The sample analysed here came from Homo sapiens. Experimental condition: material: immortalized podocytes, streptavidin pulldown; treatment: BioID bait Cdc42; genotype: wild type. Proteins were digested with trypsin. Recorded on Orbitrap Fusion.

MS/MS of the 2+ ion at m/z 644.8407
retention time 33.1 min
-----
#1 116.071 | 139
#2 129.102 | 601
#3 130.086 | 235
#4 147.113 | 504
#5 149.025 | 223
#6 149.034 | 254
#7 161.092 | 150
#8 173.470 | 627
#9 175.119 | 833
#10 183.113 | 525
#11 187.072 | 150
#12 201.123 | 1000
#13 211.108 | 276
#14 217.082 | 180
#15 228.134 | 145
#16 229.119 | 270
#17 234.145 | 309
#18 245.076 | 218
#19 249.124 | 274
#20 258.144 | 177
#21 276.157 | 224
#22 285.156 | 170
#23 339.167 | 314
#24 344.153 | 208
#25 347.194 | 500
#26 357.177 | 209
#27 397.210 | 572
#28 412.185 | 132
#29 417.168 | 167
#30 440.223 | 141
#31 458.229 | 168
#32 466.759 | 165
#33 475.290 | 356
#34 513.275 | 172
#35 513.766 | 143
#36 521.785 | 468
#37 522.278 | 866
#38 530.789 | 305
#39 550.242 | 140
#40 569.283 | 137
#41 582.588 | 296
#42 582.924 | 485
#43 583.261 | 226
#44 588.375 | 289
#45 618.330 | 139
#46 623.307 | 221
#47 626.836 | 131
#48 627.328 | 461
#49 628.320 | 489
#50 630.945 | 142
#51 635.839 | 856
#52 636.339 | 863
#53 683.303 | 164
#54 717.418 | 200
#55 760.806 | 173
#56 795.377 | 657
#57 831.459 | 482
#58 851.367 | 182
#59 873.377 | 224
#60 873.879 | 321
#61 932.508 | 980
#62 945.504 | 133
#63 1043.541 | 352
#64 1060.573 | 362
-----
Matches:
1. EVQTNELKAEK: 0.99
Mods: none
Formula: C54H93N15O21
Intensity explained: 53%
Bonds covered: 9 of 10
Protein's organism: Homo sapiens
Measured neutral mass: 1287.667 Da
Order taken from the database: E1-V2
Labelled peaks:
y1-H2O 129.102
y1-NH3 130.086
y1 147.113
a2 201.123
b2-H2O 211.108
internal-VQ 228.134
b2 229.119
y2-H2O 258.144
y2 276.157
b3-H2O 339.167
y3 347.194
b3 357.177
b4 458.229
y8++ 466.759
y4 475.290
y9-H2O++ 521.785
y9-NH3++ 522.278
y9++ 530.789
y5 588.375
parent-H2O++ 635.839
parent-NH3++ 636.339
b6-H2O 683.303
y6 717.418
y7 831.459
y8 932.508
y9-NH3 1043.541
y9 1060.573